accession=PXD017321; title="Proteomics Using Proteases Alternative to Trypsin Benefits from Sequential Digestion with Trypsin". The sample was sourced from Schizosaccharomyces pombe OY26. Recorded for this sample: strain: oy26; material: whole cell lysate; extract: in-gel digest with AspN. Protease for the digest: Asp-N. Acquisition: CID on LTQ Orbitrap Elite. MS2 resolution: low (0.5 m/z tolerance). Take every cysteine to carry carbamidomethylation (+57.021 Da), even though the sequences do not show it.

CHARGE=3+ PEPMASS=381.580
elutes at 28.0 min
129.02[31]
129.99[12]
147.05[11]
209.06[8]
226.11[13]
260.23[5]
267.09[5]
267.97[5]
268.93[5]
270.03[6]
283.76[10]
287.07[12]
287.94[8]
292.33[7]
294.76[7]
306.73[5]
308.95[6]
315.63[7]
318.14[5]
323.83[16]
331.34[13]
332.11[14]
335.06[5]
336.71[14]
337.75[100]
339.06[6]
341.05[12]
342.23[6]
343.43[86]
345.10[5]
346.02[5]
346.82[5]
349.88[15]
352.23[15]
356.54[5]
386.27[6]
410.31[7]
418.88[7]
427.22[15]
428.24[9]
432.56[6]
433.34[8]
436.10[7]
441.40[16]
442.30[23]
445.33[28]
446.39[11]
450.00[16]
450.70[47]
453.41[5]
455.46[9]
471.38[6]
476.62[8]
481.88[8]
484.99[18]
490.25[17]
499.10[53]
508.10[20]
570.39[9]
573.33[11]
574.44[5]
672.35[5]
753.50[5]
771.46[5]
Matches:
1) DKKVVKNALK, probability 99%
Modified residues: none
Formula: C51H95N15O14
Monoisotopic mass: 1141.7183 Da
Cleavages seen: 9 of 9
Taxon: Schizosaccharomyces pombe
Peak identities: y1 +K 147.05, y2 +L 260.23, y3 +A 331.34, y4 +N 445.33, y5 +K 573.33, y5++ 287.07, y6 +V 672.35, y6++ 336.71, y7 +V 771.46, y7++ 386.27, y8++ +K 450.70, y9+++ +K 343.43, b4 471.38, b5 +V 570.39, b6++ +K 349.88, b8++ +NA 442.30, b9++ +L 499.10, y1-H2O 129.02, y4-H2O 427.22, b2-H2O 226.11, y4 M+1 446.39, y5 M+1 574.44